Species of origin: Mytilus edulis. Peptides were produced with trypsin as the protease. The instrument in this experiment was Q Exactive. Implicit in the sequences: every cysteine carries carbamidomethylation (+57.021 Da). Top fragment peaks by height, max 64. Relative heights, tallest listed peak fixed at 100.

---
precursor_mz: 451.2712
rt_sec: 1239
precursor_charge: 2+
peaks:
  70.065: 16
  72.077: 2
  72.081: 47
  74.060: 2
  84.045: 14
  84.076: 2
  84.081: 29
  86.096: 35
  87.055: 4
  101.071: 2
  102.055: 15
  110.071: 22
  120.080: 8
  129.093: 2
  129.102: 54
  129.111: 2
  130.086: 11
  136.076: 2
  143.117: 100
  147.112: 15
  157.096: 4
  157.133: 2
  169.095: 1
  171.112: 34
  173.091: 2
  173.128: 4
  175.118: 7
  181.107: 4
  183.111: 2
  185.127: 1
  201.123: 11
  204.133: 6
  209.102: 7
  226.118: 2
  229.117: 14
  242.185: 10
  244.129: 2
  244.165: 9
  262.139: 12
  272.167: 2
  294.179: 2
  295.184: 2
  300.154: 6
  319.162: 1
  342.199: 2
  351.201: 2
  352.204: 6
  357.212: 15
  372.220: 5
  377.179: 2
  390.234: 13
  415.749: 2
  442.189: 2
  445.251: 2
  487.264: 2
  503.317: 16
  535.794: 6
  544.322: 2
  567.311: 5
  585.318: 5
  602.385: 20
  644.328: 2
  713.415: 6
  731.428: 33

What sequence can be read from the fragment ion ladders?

Precursor neutral mass is 900.528 Da (m/z 451.2712, charge state 2+).

Reading the y ions from the C-terminus, with water plus a proton (19.018) as the start:
y1 147.112: +128.094 = K
y2 262.139: +115.027 = D
y3 390.234: +128.095 = K
y4 503.317: +113.083 = L/I
y5 602.385: +99.068 = V
y6 731.428: +129.043 = E
Mass difference, last y ion to MH+: 170.11 = a mass that would fit A + V, or G + L/I

b-ion series, N-terminus onward, starting at 1.007 (a proton):
b2 171.112: +170.105 = a mass that would fit A + V, or G + L/I
b3 300.154: +129.042 = E

Partial sequence: {170.105}EVLKDK. Any L could be I.

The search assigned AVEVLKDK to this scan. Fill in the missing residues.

- AV: calculated 170.106, observed 170.105
Total: 900.528 Da calculated, 900.528 Da from the precursor.

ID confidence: 0.99
Matched peaks: 72.08 = V immonium | 84.05 = E-H2O immonium | 84.08 = K-NH3 immonium | 86.10 = L/I immonium | 102.06 = E immonium | 129.10 = y1-H2O | 130.09 = y1-NH3 | 143.12 = a2 | 147.11 = y1 | 171.11 = b2 | 201.12 = internal-VE-CO | 229.12 = internal-VE | 242.19 = internal-LK | 244.13 = y2-H2O | 262.14 = y2 | 300.15 = b3 | 342.20 = internal-EVL | 357.21 = y6-H2O²⁺ | 372.22 = y3-H2O | 390.23 = y3 | 415.75 = y7²⁺ | 503.32 = y4 | 602.39 = y5 | 713.42 = y6-H2O | 731.43 = y6